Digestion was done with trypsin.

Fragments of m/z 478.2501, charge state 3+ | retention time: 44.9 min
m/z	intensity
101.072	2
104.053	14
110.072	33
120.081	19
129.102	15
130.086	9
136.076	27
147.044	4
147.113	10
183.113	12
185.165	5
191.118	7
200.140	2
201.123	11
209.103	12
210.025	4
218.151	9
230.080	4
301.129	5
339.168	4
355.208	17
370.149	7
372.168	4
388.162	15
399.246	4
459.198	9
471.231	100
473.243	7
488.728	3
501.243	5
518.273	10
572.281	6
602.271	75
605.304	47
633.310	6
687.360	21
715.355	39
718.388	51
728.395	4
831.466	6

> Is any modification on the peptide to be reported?
Nope.

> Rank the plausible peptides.
RAGADMIISYHAK - 99%

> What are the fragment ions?
147.11 (y1), 218.15 (y2), 355.21 (y3), 518.27 (y4), 605.30 (y5), 718.39 (y6), 831.47 (y7), 471.23 (b5), 602.27 (b6), 715.36 (b7), 129.10 (y1-H2O), 130.09 (y1-NH3), 200.14 (y2-H2O), 201.12 (y2-NH3), 501.24 (y4-NH3), 473.24 (y8-NH3++), 687.36 (a7), 209.10 (int. HA), 301.13 (int. YH), 370.15 (int. SYH-H2O), 372.17 (int. YHA), 388.16 (int. SYH), 459.20 (int. SYHA), 104.05 (imm. M), 110.07 (imm. H), 136.08 (imm. Y)